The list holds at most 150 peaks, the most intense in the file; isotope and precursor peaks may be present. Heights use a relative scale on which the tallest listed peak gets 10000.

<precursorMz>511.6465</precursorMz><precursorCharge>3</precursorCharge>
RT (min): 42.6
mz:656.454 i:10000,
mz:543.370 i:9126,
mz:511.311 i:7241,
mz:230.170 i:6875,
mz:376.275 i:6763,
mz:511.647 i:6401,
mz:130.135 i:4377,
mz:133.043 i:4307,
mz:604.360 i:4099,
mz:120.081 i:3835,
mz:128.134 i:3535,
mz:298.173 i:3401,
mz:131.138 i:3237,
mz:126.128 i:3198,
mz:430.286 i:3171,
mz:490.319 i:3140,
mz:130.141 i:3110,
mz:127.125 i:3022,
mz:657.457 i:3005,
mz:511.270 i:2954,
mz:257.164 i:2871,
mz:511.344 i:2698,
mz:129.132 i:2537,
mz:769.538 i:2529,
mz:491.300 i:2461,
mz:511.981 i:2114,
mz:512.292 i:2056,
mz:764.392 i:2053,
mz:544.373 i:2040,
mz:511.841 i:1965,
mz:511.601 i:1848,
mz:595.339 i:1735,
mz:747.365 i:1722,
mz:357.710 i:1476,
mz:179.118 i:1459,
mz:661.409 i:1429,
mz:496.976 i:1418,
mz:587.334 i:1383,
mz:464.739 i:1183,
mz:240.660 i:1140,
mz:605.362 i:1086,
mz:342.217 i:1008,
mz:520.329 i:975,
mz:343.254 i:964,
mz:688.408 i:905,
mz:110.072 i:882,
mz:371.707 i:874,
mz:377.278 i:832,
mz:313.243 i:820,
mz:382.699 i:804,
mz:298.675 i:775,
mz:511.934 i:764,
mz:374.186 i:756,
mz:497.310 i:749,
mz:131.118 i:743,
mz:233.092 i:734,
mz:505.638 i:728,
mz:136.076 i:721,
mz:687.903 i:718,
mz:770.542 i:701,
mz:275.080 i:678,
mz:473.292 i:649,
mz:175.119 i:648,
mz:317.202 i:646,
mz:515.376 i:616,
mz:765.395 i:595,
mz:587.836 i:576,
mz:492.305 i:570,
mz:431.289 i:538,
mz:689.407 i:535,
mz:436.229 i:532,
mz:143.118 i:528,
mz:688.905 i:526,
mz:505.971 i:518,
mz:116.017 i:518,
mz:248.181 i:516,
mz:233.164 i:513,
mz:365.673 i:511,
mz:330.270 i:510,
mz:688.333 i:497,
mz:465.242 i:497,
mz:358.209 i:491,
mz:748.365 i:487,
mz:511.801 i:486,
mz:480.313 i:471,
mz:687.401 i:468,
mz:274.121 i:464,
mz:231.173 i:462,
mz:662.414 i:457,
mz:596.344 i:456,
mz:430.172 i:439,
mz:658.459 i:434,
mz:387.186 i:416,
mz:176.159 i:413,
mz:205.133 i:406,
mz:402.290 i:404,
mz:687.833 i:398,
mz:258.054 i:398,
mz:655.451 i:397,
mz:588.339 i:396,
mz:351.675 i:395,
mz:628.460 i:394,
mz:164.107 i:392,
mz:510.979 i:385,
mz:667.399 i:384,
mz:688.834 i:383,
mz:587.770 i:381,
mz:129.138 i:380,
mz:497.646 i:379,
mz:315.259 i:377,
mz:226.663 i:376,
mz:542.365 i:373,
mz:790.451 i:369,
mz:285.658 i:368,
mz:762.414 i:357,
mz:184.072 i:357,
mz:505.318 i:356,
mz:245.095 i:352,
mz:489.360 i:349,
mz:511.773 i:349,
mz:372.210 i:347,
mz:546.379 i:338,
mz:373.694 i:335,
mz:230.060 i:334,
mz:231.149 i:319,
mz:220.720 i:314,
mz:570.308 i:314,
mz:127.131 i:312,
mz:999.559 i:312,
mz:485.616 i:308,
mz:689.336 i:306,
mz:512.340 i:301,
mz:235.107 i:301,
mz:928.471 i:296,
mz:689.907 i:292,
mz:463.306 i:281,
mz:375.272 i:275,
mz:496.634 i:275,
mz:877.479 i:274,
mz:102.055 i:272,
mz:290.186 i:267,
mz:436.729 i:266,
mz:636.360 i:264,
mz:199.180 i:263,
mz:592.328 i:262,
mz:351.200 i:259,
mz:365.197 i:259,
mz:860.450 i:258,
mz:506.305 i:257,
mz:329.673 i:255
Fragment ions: 376.275 y1 +K[+229.1629], 490.319 y2 +N, 604.360 y3 +N, 764.392 y4 +C[+57.0215], 382.699 y4^2+, 877.479 y5 +L, 317.202 b1 +[+229.1629]-S, 430.286 b2 +L, 543.370 b3 +I, 656.454 b4 +L, 769.538 b5 +L, 473.292 y2-NH3, 587.334 y3-NH3, 747.365 y4-NH3, 374.186 y4-NH3^2+, 860.450 y5-NH3, 402.290 a2, 515.376 a3, 628.460 a4, 505.638 precursor-H2O^3+, 511.647 precursor^3+, 274.121 LC[+57.0215] internal, 275.080 C[+57.0215]N internal, 133.043 imm C(cam), 230.170 intact tag, 126.128 tag reporter, 127.125 tag reporter, 127.131 tag reporter, 128.134 tag reporter, 129.132 tag reporter, 129.138 tag reporter, 130.135 tag reporter, 130.141 tag reporter, 131.138 tag reporter, 231.173 intact tag isotope, 377.278 y1 isotope, 431.289 b2 isotope, 505.971 precursor-H2O^3+ isotope, 506.305 precursor-H2O^3+ 2nd isotope, 544.373 b3 isotope, 588.339 y3-NH3 isotope, 605.362 y3 isotope, 657.457 b4 isotope, 658.459 b4 2nd isotope, 748.365 y4-NH3 isotope, 765.395 y4 isotope, 770.542 b5 isotope
Shortlist: {"[+229.1629]-SLILLC[+57.0215]NNK[+229.1629]": "confident, 99%"}
Calculated mass: 1531.9162 Da; Precursor mass error: +1.0 ppm; Matched intensity: 56%; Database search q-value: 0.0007; Measured neutral mass: 1531.918 Da; Cleavage: one end was not made by the enzyme; Order not fixed by the main ion series: none

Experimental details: The analysed material came from Oceanidesulfovibrio marinus. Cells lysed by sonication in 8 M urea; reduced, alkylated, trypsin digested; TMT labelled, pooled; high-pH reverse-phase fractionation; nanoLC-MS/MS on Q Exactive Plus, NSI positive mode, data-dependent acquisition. The protease used was trypsin. Acquisition: HCD on Q Exactive Plus.